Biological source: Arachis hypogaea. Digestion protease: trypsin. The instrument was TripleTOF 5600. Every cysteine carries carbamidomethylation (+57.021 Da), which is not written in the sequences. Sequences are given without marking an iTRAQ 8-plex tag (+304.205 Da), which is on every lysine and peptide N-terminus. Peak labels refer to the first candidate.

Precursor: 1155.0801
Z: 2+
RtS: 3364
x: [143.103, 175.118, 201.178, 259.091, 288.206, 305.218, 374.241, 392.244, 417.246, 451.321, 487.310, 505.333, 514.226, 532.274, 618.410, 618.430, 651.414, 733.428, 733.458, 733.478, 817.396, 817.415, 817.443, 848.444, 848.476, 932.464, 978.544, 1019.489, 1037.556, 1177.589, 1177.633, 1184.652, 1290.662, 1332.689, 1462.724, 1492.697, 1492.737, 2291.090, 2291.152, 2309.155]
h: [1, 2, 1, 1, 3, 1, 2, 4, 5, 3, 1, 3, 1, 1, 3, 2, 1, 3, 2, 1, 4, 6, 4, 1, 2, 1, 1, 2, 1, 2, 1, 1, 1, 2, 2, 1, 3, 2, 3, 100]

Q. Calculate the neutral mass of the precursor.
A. 2308.146 Da, obtained as 2 × (m/z − 1.00728).

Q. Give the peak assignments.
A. y1 +R (175.118) | y2 +I (288.206) | y3 +E (417.246) | y4 +D (532.274) | y6 +WV (817.415) | y7 +D (932.464) | y8 +S (1019.489) | b1 +S (392.244) | b2 +L (505.333) | b3 +I (618.410) | b4 +D (733.428) | b5 +D (848.476) | b8 +EAE (1177.589) | b9 +L (1290.662) | b11 +SD (1492.737) | b2-H2O (487.310) | parent (2309.155)

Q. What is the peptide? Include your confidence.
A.
#1 SLIDDEAELSDWVDEIR: near certain

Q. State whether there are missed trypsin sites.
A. None.

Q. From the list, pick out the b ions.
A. b1, b2, b3, b4, b5, b8, b9 and b11.

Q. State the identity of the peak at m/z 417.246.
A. That peak, m/z 417.246, is y3: the last 3 residues (EIR), charge 1+.

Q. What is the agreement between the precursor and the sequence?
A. Since the calculated m/z is 1155.0761, the error works out to +3.4 ppm.